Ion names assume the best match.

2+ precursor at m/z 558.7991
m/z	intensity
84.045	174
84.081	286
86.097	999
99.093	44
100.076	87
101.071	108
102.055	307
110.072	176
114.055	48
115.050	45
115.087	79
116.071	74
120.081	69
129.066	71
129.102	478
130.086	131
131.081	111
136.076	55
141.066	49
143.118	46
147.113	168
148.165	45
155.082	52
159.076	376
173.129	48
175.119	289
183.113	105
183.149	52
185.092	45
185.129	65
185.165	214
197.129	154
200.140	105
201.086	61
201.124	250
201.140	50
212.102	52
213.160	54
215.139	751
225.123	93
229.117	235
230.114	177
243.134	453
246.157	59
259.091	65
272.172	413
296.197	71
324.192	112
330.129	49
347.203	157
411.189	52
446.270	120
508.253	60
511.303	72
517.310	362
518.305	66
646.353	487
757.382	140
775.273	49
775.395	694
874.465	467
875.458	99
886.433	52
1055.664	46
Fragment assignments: y1 175.119; y2 246.157; y3 347.203; y4 446.270; y5 517.310; y6 646.353; y7 775.395; y8 874.465; b2 243.134; y7-H2O 757.382; b2-H2O 225.123; b3-H2O 324.192; a1 102.055; a2 215.139; int(VT-CO) 173.129; int(VT-H2O) 183.113; int(LV-CO) 185.165; int(EA) 201.086; int(VT) 201.124; int(LV) 213.160; int(VE) 229.117; int(EE) 259.091; int(EEA) 330.129; immonium E-H2O 84.045; immonium L/I 86.097
Assignment: ELVEEAVTAR (0.99)
Modified residues: none | Molecular formula: C47H81N13O18 | Monoisotopic mass: 1115.5823 Da | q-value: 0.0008 | From protein: Putative cell envelope integrity inner membrane protein TolA (HMP0721_1719, E6MI14) | Species: Pseudoramibacter alactolyticus | Measured neutral mass: 1115.584 Da | Residues whose order the peaks leave open: E1-L2

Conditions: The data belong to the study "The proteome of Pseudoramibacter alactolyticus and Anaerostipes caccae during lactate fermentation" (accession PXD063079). Organisms in this study: Anaerostipes caccae and Pseudoramibacter alactolyticus. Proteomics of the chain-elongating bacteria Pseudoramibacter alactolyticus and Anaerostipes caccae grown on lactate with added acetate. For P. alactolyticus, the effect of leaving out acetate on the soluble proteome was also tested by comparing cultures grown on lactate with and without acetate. Sample details: material: cells; time: mid-exponential phase. Digestion of the proteins employed trypsin. Instrument: Q Exactive (fragmentation by HCD).